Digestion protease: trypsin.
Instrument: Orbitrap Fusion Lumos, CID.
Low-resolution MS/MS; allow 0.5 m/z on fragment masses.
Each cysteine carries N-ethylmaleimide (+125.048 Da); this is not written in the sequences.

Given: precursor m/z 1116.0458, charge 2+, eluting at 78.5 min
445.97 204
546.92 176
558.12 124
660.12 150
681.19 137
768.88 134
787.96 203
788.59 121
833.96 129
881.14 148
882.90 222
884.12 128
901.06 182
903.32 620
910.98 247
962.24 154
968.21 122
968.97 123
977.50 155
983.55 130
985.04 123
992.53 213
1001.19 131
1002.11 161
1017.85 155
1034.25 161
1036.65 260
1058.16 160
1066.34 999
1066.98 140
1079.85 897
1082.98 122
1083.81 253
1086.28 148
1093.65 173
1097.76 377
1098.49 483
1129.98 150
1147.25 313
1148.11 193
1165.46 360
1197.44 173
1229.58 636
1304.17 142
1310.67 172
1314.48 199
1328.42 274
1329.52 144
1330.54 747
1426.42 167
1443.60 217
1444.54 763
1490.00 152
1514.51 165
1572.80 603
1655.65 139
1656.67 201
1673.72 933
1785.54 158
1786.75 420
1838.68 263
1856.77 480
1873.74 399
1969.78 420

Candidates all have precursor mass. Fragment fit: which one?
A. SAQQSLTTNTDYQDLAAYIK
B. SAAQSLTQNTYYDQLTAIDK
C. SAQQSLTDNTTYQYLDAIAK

B = SAAQSLTQNTYYDQLTAIDK.

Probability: 99%
Identified fragments: 558.12 is b6, 660.12 is y6, 903.32 is y8, 992.53 is y17-18^2+, 1066.34 is y9, 1165.46 is b11, 1229.58 is y10, 1328.42 is b12, 1329.52 is b12 13C, 1330.54 is y11, 1443.60 is b13, 1444.54 is y12, 1572.80 is y13, 1655.65 is y14-18, 1656.67 is y14-17 or a15, 1673.72 is y14, 1786.75 is y15, 1838.68 is b17-18, 1856.77 is b17, 1873.74 is y16, 1969.78 is b18